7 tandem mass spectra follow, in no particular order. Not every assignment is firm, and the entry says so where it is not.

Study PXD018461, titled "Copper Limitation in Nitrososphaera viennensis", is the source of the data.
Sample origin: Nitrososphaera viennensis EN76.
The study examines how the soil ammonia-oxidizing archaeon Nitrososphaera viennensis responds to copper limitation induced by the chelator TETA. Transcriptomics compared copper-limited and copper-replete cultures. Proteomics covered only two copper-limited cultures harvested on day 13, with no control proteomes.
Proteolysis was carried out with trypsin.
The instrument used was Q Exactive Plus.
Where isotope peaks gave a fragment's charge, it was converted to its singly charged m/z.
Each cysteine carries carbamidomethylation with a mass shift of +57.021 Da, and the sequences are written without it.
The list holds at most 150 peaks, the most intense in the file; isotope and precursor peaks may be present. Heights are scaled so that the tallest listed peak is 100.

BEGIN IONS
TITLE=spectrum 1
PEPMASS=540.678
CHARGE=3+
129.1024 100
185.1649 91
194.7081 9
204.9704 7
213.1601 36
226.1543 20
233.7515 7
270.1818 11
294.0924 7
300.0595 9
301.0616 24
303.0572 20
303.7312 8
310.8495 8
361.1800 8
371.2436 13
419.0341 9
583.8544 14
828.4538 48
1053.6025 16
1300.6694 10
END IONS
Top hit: LVIKLPKPLKEGER - probable, 90%
Calculated mass: 1619.0134 Da
Source protein: Putative membrane alanyl aminopeptidase (NVIE_018390, A0A060HHL3)
Residues: 88-101
Observed mass: 1619.012 Da
Fragment assignments:
361.18 → y3 +GER
828.45 → y7
1053.60 → y9 +PK
583.85 → y10²⁺ +L
213.16 → b2 +LV
185.16 → a2
226.15 → int(PK)

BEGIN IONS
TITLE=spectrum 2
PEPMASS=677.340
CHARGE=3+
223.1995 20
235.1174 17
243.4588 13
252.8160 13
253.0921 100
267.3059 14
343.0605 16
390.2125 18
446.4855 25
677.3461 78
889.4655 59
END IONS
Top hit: HDMGLSTVIARTDKDASGR - possible, 60% / none of these - possible, 40%
Observed mass: 2028.998 Da
Fragment assignments:
390.21 → y4
889.47 → y17²⁺
253.09 → b2 +HD

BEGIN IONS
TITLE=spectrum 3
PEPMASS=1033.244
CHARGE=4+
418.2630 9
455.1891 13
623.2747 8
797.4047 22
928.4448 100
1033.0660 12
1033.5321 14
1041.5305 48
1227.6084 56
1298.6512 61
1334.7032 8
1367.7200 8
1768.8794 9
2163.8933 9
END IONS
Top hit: YAYGIADIIGPHTDIPAPDVYTGGNEMAWIMDTYSALK - possible, 60% / none of these - possible, 40%
Observed mass: 4128.947 Da
Fragment assignments:
418.26 → y4
797.40 → y7 +DTY
928.44 → y8 +M
1041.53 → y9 +I
1227.61 → y10 +W
1298.65 → y11 +A
455.19 → b4
1768.88 → b17

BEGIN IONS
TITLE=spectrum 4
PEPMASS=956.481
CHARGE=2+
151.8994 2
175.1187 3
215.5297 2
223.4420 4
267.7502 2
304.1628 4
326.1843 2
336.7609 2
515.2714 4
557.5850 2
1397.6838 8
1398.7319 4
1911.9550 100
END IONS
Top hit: FGPGRPPPALTTSAEEER - possible, 60% / none of these - possible, 40%
Observed mass: 1910.947 Da
Fragment assignments:
175.12 → y1 +R
304.16 → y2 +E
1397.68 → y13
515.27 → b5
1911.96 → precursor

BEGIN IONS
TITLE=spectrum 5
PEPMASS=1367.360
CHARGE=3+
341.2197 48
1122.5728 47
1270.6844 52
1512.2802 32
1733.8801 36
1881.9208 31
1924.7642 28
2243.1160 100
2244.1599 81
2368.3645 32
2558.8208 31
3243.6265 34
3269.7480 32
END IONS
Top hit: NIISTYGDDVASIFFLTPEGNIYIGEPFEQQKQLPR - possible, 60% / none of these - possible, 40%
Observed mass: 4099.058 Da
Fragment assignments:
1270.68 → y10
2243.12 → y19
341.22 → b3 +NII

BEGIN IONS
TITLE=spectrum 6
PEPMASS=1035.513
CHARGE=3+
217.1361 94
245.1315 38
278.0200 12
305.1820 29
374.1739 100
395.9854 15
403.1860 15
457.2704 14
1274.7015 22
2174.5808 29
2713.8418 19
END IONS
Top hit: MLEVSQGFFDALGIPYRVMLLCSGDTGK - possible, 60% / none of these - possible, 40%
Observed mass: 3103.517 Da
Fragment assignments:
305.18 → y3 +TGK
245.13 → b2 +ML
374.17 → b3 +E
403.19 → y4-NH3
217.14 → a2

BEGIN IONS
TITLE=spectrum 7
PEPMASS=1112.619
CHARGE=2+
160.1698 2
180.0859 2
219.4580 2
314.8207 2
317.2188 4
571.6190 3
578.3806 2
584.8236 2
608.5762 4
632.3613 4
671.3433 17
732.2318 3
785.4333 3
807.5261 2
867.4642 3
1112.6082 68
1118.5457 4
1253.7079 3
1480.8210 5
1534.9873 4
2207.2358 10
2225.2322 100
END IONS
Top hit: ERQVSAPVQQLKDISEVLGK - possible, 60% / none of these - possible, 40%
Observed mass: 2223.223 Da
Fragment assignments:
317.22 → y3 +LGK
632.36 → y6 +SEV
671.34 → b6
867.46 → b8 +PV